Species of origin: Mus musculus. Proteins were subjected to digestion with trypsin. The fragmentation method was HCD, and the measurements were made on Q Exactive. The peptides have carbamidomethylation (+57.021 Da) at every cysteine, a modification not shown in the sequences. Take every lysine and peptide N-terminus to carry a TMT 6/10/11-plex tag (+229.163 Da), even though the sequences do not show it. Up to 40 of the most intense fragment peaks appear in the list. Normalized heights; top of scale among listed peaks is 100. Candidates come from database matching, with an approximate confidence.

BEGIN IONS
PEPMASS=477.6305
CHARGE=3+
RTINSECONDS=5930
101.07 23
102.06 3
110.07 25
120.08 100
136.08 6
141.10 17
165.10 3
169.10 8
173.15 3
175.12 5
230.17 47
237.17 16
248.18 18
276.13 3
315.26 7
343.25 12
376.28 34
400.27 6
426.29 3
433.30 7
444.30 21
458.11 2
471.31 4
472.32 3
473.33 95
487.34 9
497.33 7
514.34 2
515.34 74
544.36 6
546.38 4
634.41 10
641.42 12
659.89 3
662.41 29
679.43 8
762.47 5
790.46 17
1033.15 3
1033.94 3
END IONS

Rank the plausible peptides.
LTAFQPAPK
P(correct): 99%

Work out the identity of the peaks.
101.07 (imm Q), 120.08 (imm F), 141.10 (int(PA-CO)), 169.10 (int(PA)), 230.17 (whole tag), 237.17 (y_2++), 276.13 (int(FQ)), 315.26 (a_1), 343.25 (b_1), 376.28 (y_1), 426.29 (b_2-H2O), 444.30 (b_2), 473.33 (y_2), 487.34 (a_3), 497.33 (b_3-H2O), 515.34 (b_3), 544.36 (y_3), 634.41 (a_4), 641.42 (y_4), 662.41 (b_4), 762.47 (a_5), 790.46 (b_5)

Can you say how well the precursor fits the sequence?
Since the calculated m/z is 477.6306, the error works out to -0.1 ppm.

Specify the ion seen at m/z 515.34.
m/z: 515.34 | Ion: b_3 | Description: the first 3 residues (LTA), charge 1+